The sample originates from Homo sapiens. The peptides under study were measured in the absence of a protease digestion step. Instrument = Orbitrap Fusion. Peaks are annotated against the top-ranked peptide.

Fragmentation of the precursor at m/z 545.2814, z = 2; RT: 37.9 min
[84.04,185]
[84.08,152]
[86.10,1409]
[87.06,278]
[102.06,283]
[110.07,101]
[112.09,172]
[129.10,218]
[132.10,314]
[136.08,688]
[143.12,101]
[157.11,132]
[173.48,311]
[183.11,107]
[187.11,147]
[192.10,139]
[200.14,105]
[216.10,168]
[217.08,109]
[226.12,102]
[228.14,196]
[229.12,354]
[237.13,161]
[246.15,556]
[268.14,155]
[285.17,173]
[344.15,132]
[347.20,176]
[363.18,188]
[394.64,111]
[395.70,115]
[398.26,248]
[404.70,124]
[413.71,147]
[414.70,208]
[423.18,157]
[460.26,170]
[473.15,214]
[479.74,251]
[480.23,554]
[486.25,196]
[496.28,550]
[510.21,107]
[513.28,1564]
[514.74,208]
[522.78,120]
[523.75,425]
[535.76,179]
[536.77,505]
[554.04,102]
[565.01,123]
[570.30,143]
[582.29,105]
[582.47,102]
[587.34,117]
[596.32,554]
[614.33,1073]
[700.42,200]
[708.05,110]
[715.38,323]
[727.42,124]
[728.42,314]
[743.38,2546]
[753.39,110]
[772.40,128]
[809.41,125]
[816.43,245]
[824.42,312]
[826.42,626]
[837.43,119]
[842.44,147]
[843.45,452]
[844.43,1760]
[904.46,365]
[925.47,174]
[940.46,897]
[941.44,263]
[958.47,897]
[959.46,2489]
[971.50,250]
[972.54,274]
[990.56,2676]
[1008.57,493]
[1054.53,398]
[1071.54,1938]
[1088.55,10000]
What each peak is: 132.10 is y(1) +L, 246.15 is y(2) +N, 347.20 is y(3) +T, 285.17 is b(2) +RQ, 398.26 is b(3) +L, 513.28 is b(4) +D, 614.33 is b(5) +T, 743.38 is b(6) +E, 844.43 is b(7) +T, 958.47 is b(8) +N, 479.74 is b(8)(2+), 228.14 is y(2)-H2O, 229.12 is y(2)-NH3, 268.14 is b(2)-NH3, 596.32 is b(5)-H2O, 363.18 is b(6)-H2O(2+), 826.42 is b(7)-H2O, 413.71 is b(7)-H2O(2+), 940.46 is b(8)-H2O, 941.44 is b(8)-NH3, 715.38 is a(6), 816.43 is a(7), 536.77 is precursor-NH3(2+), 84.04 is imm(E-H2O), 86.10 is imm(L/I), 87.06 is imm(N), 102.06 is imm(E), 112.09 is imm(R-NH3)
Candidate: RQLDTETNL, probability 99%
Modifications: none; Chemical formula: C44H76N14O18; Share of listed intensity explained: 37%; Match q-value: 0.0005; Taxon: Homo sapiens; Measured neutral mass: 1088.548 Da